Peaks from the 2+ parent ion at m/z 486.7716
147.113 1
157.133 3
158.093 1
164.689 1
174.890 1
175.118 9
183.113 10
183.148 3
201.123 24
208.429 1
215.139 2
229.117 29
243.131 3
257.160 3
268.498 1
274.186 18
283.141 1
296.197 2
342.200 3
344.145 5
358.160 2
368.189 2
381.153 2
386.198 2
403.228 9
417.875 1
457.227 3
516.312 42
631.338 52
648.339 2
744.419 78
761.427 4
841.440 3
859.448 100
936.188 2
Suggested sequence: IDLDLEVR - 99%
Mods: none
Molecular formula: C42H73N11O15
Calculated monoisotopic mass: 971.5288 Da
Backbone bonds with an ion: 7 of 7
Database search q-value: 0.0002
Neutral mass: 971.529 Da
Residues whose order the peaks leave open: none
Peak labels: y1-NH3 158.093 | y1 175.118 | a2 201.123 | int. LE-CO 215.139 | b2 229.117 | int. LE 243.131 | y2-NH3 257.160 | y2 274.186 | b3 342.200 | int. DLD 344.145 | int. DLE 358.160 | y3-NH3 386.198 | y3 403.228 | b4 457.227 | y4 516.312 | y5 631.338 | y6 744.419 | y7-H2O 841.440 | y7 859.448

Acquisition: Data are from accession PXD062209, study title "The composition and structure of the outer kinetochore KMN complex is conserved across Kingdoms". Sample source (organism): Arabidopsis thaliana. Sample details: material: cell suspension culture; extract: GSrhino affinity purification, on-bead digest. The digesting enzyme was trypsin. Instrument: Q Exactive.